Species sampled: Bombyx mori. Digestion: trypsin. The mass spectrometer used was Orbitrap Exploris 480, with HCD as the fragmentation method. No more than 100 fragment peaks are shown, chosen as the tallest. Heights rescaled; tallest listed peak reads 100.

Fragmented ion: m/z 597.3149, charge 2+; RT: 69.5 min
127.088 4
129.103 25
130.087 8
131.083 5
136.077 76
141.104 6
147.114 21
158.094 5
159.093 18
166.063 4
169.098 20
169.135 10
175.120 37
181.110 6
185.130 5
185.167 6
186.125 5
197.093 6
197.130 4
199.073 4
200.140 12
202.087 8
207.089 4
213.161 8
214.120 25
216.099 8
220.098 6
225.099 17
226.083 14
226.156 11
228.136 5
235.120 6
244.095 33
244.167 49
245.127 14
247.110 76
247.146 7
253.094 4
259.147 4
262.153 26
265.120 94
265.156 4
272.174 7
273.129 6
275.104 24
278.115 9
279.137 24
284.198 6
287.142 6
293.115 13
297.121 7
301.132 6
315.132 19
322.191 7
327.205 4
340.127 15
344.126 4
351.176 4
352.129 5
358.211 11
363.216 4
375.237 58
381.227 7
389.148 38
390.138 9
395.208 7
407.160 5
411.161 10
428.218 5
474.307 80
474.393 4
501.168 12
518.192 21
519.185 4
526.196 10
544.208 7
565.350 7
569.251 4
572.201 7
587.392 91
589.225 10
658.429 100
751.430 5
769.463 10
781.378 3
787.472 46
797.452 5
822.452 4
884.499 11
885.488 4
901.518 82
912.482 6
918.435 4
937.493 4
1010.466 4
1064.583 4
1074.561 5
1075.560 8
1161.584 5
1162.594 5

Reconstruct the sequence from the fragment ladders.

At charge 2+, a precursor m/z of 597.3149 gives a neutral mass of 1192.615 Da.

y series, C-terminal end first, starting from the mass of water plus a proton (19.018):
y1 175.120: +156.102 = R
y2 262.153: +87.033 = S
y3 375.237: +113.084 = L/I
y4 474.307: +99.070 = V
y5 587.392: +113.085 = L/I
y6 658.429: +71.037 = A
y7 787.472: +129.043 = E
y8 901.518: +114.046 = N
y9 1064.583: +163.065 = Y
From the last y ion to the intact peptide (MH+): 129.04 = E

b ions, from the N-terminus, starting at a proton (1.007):
b2 293.115: +292.108 = a gap that could be E + Y
b3 407.160: +114.045 = N

The spectrum matches EYNEALVLSR, whose calculated mass is 1192.609 Da. The ladders do not distinguish L from I.

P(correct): 0.99
Annotated peaks:
136.077: Imm-Y
158.094: y1-NH3+
175.120: y1+
185.130: internal-AL
185.167: internal-LV-CO
213.161: internal-LV
216.099: internal-NE-CO
226.083: internal-NE-H2O
244.095: internal-NE
245.127: y2-NH3+
262.153: y2+
265.120: a2+
275.104: b2-H2O+
278.115: internal-YN
284.198: internal-ALV
293.115: b2+
297.121: internal-NEA-H2O
315.132: internal-NEA
358.211: y3-NH3+
375.237: y3+
389.148: b3-H2O+
407.160: b3+
428.218: internal-NEAL
474.307: y4+
518.192: b4-H2O+
587.392: y5+
589.225: b5-H2O+
658.429: y6+
769.463: y7-H2O+
787.472: y7+
901.518: y8+
1064.583: y9+